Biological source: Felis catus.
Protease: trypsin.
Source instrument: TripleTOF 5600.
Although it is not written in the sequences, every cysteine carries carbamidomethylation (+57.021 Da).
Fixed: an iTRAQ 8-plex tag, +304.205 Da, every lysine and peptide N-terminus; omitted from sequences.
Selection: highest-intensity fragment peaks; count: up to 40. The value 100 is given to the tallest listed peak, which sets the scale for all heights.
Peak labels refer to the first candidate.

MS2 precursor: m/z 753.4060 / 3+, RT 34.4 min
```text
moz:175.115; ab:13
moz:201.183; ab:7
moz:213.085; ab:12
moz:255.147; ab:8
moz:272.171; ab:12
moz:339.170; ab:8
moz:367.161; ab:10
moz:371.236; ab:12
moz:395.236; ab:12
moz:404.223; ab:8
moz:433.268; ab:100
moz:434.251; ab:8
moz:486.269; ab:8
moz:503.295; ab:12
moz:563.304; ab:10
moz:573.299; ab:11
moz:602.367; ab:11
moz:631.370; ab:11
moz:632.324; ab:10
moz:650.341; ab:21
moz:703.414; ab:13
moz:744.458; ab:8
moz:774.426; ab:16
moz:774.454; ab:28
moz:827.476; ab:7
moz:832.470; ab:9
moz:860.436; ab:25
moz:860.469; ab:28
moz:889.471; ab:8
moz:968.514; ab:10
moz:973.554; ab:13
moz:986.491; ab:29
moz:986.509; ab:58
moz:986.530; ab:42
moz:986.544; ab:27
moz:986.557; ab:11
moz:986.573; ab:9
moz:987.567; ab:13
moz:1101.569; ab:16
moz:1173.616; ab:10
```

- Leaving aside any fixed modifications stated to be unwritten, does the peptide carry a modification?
  Nope.

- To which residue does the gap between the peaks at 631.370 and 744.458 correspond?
  The gap is 113.088, which matches leucine or isoleucine (L/I), residue mass 113.084.

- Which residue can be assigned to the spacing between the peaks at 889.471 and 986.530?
  The spacing of 97.059 matches proline (P), whose residue mass is 97.053.

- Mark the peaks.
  {"404.223": "y4", "433.268": "b1", "486.269": "y5-NH3", "503.295": "y5", "602.367": "y6", "631.370": "b3", "703.414": "y7", "744.458": "b4", "774.454": "y8", "889.471": "y9", "968.514": "y10-H2O", "986.530": "y10", "1101.569": "y11"}

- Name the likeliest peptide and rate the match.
  QPTLTAQLDPDATVVGATR, 0.99

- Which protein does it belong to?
  Sialic acid binding Ig like lectin 1 (SIGLEC1, A0ABI7YHE5), residues 646 to 664.

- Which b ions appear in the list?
  b1, b3 and b4.